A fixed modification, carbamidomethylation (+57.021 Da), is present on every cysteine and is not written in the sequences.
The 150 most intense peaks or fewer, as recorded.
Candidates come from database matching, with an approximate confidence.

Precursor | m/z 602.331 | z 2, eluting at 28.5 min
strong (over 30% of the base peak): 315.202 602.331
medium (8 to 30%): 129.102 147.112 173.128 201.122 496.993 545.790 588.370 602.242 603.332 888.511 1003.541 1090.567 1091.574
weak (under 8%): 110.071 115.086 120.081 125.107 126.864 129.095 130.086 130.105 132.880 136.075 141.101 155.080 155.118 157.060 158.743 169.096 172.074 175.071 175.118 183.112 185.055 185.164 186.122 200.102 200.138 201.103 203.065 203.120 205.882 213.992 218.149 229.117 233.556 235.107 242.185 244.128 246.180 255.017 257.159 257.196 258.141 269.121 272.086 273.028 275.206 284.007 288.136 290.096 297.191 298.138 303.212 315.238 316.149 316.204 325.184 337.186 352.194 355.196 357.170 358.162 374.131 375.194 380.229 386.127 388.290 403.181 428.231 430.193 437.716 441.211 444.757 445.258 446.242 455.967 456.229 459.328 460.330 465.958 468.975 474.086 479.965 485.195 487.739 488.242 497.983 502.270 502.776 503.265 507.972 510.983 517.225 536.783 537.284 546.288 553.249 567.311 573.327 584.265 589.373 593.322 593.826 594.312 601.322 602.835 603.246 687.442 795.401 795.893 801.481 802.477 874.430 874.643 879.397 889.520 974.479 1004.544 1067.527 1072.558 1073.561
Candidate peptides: {"LSDSNVEALKK": "very strong"}
Calculated mass: 1202.6507 Da
Share of listed intensity explained: 57%
Bonds covered: 10 of 10
Observed mass: 1202.647 Da
Order not fixed by the main ion series: none
Ions assigned: y1-H2O (129.102), y1-NH3 (130.086), y1-H2O isotope (130.105), y1 (147.112), a2 (173.128), internal SD-CO (175.071), b2-H2O (183.112), internal SD-H2O (185.055), b2 (201.122), internal SD (203.065), internal VE (229.117), internal LK (242.185), y2-H2O (257.196), internal SDS-H2O (272.086), y2 (275.206), internal SDS (290.096), b3-H2O (298.138), b3 (316.149), y3 (388.290), b4 (403.181), internal SNVE (430.193), y8^2+ (444.757), y8^2+ isotope (445.258), y4 (459.328), y4 isotope (460.330), y9^2+ (502.270), y9^2+ isotope (502.776), b5 (517.225), y10-H2O^2+ (536.783), y10-H2O^2+ isotope (537.284), y10^2+ (545.790), y10^2+ isotope (546.288), y5 (588.370), y5 isotope (589.373), prec-H2O^2+ (593.322), prec-H2O^2+ isotope (593.826), prec^2+ (602.331), prec^2+ isotope (602.835), y6 (687.442), y7 (801.481), y8 (888.511), y8 isotope (889.520), y9 (1003.541), y9 isotope (1004.544), y10-H2O (1072.558), y10-H2O isotope (1073.561), y10 (1090.567), y10 isotope (1091.574)

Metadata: Material from Homo sapiens was analysed. The data were collected using HCD fragmentation.